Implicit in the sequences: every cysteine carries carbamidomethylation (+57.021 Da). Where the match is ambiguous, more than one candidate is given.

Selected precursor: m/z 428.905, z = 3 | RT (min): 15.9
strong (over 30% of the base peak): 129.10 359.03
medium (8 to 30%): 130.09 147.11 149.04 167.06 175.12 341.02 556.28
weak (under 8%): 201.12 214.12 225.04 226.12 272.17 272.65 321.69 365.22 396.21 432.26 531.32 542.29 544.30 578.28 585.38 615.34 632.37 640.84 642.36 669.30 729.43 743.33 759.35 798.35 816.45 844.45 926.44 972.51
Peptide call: RGGGIDPTVKER (99%)
Calculated monoisotopic mass: 1283.6946 Da; Intensity explained: 15%; Backbone bonds with an ion: 6 of 11; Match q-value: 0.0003; Organism: Homo sapiens; Observed mass: 1283.693 Da; Residues whose order the peaks leave open: R1-I5, K10-E11
Annotated peaks: [(175.12, "y1"), (365.22, "y6++"), (432.26, "y3"), (531.32, "y4"), (556.28, "b6"), (615.34, "y5-NH3"), (632.37, "y5"), (729.43, "y6"), (844.45, "y7")]

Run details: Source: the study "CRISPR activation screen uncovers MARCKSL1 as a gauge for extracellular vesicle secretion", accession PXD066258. The sample was prepared from Homo sapiens. The sample was digested using trypsin. MS/MS fragmentation: HCD.